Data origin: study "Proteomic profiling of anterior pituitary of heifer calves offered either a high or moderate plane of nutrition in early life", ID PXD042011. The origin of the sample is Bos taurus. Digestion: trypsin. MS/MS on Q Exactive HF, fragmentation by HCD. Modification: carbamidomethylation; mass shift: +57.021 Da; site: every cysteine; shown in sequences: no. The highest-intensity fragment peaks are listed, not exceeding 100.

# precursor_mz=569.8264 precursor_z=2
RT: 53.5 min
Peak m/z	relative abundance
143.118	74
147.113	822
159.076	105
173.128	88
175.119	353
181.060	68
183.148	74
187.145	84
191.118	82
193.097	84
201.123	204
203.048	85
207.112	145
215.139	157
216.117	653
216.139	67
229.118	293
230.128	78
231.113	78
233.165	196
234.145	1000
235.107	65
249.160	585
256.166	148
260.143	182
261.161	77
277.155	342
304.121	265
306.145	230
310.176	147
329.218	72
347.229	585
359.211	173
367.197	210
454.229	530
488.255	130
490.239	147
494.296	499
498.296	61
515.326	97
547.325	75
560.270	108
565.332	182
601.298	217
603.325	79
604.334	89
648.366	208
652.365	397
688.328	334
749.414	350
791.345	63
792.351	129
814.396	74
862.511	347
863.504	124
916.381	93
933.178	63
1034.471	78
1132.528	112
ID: YLLTTTLSAR
Confidence in the match: 0.98
Alternative assignments: none
PTMs: none
Precursor error: -1.0 ppm
Intensity explained: 18%
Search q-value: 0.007
Precursor neutral mass: 1137.638 Da
Fragment ions: 175.119: y1, 249.160: a2, 277.155: b2, 547.325: y5, 648.366: y6, 749.414: y7, 862.511: y8